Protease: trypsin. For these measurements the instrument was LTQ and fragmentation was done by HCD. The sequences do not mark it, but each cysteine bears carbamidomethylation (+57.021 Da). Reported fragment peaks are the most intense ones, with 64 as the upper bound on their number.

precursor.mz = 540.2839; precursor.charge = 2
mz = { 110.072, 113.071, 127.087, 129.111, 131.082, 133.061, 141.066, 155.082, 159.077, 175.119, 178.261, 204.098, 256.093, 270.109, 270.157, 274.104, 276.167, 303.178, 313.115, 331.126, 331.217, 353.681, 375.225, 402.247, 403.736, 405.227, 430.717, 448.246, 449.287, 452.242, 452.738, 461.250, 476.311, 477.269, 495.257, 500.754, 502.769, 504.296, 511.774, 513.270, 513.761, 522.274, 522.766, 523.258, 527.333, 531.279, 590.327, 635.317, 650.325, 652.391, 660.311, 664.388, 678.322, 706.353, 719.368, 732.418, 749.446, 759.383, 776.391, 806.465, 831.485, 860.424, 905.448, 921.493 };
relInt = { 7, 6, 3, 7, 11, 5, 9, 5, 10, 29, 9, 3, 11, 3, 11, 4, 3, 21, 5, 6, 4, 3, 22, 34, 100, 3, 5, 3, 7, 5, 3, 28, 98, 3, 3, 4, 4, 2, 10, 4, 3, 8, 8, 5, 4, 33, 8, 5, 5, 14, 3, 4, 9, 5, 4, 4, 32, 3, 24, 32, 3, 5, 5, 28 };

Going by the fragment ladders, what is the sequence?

The precursor, m/z 540.2839 with charge state 2+, has neutral mass 1078.553 Da.

y ladder, starting at 19.018 for water plus a proton, read from the C-terminus:
y1 175.119: +156.101 = R
y2 303.178: +128.059 = Q
y3 402.247: +99.069 = V
y5 652.391: +250.144 = a gap (could be H + L/I, in either order)
y6 749.446: +97.055 = P
y7 806.465: +57.019 = G
y8 921.493: +115.028 = D
Last y ion to whole peptide (MH+): 158.07 = a gap (could be A + S, or G + T, in either order)

The b ions, taken from the N-terminus, build up from a proton (1.007):
b2 159.077: +158.070 = a gap (could be A + S, or G + T, in either order)
b3 274.104: +115.027 = D
b4 331.126: +57.022 = G
b(n) 678.322: +347.196 = residues not identified by this step
b(n) 905.448: +227.126 = a gap (could be A + R, or L/I + N, or Q + V, in either order)
The last b ion falls 156.10 short of MH+ minus water, which corresponds to R

The steps fix (158.070 Da)DGP(250.144 Da)VQR, where a mass stands for residues that they leave open.

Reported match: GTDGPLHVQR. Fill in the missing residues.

- GT: calculated 158.069, observed 158.070
- LH: calculated 250.143, observed 250.144
Total: 1078.552 Da calculated, 1078.553 Da from the precursor.

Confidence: 99%
Ion assignments: Imm-H 110.072 | internal GP-CO 127.087 | a2 131.082 | b2-H2O 141.066 | internal GP 155.082 | b2 159.077 | y1 175.119 | b3-H2O 256.093 | internal DGP 270.109 | b3 274.104 | y2 303.178 | b4-H2O 313.115 | b4 331.126 | y6++ 375.225 | y3 402.247 | y7++ 403.736 | internal GPLH 405.227 | y8-H2O++ 452.242 | y8-NH3++ 452.738 | y8++ 461.250 | y9-H2O++ 502.769 | y9++ 511.774 | y4-NH3 522.274 | b6-H2O 523.258 | precursor-H2O++ 531.279 | a7 650.325 | y5 652.391 | b7-H2O 660.311 | b7 678.322 | y6-NH3 732.418 | y6 749.446 | b8-H2O 759.383 | y7 806.465 | b9 905.448 | y8 921.493